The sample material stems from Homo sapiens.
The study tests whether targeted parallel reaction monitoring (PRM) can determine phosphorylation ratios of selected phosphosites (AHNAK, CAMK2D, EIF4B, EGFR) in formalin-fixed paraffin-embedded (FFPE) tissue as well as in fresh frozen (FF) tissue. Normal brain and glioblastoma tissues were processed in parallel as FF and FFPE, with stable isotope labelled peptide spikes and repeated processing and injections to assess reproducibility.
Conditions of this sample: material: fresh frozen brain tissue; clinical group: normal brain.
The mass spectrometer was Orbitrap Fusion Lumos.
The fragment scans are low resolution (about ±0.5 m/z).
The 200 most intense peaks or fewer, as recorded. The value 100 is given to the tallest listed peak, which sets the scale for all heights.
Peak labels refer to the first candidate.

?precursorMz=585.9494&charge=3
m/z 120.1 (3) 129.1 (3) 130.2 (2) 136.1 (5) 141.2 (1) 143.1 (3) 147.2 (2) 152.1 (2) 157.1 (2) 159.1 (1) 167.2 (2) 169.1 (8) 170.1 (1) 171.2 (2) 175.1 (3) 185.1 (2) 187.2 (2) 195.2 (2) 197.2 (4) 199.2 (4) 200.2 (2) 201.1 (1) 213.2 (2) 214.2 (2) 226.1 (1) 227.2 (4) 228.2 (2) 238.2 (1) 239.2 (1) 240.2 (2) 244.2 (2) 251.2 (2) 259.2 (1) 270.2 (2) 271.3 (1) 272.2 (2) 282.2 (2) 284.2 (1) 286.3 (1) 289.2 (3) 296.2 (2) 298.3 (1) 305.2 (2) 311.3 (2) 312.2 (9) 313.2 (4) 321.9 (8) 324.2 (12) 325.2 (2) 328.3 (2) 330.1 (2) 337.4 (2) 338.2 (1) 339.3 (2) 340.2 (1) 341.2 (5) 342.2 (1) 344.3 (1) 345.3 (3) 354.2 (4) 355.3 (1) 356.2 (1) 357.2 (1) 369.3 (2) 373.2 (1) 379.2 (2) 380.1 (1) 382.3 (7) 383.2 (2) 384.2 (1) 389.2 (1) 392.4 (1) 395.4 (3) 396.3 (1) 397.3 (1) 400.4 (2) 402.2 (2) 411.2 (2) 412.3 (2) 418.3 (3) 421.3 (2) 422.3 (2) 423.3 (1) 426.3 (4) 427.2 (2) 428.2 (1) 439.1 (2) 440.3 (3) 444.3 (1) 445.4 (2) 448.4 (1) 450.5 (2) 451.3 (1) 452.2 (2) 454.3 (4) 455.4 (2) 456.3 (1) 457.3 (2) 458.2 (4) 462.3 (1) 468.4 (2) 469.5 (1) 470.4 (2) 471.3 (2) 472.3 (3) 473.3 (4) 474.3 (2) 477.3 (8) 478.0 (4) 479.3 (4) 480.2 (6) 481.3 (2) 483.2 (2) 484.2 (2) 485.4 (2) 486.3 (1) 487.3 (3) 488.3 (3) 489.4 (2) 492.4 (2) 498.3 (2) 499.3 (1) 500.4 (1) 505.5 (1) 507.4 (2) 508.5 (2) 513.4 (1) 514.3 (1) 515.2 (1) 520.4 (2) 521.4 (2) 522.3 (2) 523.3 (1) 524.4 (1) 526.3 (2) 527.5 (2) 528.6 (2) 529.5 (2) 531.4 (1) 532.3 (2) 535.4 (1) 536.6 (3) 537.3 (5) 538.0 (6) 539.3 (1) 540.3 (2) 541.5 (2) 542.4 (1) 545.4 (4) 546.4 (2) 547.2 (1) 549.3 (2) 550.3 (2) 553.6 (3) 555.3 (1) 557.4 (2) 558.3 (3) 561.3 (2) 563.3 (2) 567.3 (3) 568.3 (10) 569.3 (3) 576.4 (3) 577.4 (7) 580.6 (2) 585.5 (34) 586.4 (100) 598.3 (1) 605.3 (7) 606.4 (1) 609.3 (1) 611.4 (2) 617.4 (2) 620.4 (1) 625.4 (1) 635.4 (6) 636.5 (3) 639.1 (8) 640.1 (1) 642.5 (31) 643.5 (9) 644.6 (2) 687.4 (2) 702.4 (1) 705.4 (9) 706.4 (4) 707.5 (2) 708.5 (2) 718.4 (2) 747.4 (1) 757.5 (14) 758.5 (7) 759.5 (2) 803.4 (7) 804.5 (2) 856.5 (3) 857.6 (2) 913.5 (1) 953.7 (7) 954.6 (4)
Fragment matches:
y1	175.1
y3	345.3
y4	458.2
y5	545.4
y6	642.5
y6++	321.9
y7	757.5
y8	856.5
y9	953.7
y9++	477.3
y12++	639.1
b3	312.2
b5	480.2
b6	577.4
b8	803.4
b3-H3PO4	214.2
b4-H3PO4	311.3
b5-H3PO4	382.3
b6-H3PO4	479.3
b7-H3PO4	576.4
b8-H3PO4	705.4
precursor-H3PO4+++	553.6
b5-H3PO4 isotope	383.2
b5 isotope	481.3
y5 isotope	546.4
y6 isotope	643.5
y7 isotope	758.5
b8 isotope	804.5
y8 isotope	857.6
y9 isotope	954.6
What it could be:
1. SGS(ph)PAPPEPVDPSLGLR (confidence 0.80)
2. S(ph)GSPAPPEPVDPSLGLR (confidence 0.20)
Too few site-determining ions to place the modification firmly.
Organism: Homo sapiens
Measured neutral mass: 1754.826 Da